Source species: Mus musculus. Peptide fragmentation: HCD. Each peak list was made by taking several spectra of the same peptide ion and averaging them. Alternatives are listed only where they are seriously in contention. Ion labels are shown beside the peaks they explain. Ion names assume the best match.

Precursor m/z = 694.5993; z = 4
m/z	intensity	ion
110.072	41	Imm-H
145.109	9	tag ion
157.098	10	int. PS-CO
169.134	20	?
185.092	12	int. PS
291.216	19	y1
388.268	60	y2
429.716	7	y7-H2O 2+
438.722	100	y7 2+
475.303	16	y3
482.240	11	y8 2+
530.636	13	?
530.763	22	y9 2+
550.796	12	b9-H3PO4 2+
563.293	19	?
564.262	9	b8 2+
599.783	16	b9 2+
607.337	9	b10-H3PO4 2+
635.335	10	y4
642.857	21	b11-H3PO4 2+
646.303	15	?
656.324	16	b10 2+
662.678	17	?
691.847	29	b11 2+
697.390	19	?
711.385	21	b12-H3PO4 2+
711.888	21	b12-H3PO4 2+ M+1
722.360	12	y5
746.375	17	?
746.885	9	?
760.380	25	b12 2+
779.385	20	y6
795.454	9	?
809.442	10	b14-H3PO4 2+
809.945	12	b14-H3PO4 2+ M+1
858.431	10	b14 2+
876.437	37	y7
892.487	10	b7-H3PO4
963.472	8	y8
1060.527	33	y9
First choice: [iTRAQ4plex]-RHSAS[Phospho]NLHALAHPVPSPGSC[Carbamidomethyl]SPK[iTRAQ4plex] - low, 55% or [iTRAQ4plex]-RHS[Phospho]ASNLHALAHPVPSPGSC[Carbamidomethyl]SPK[iTRAQ4plex] - low, 45%
The peaks do not settle the modification site.
Protein match: mRNA decay activator protein ZFP36L2 (Zfp36l2, P23949) | Protein positions: 55-77 | Organism: Mus musculus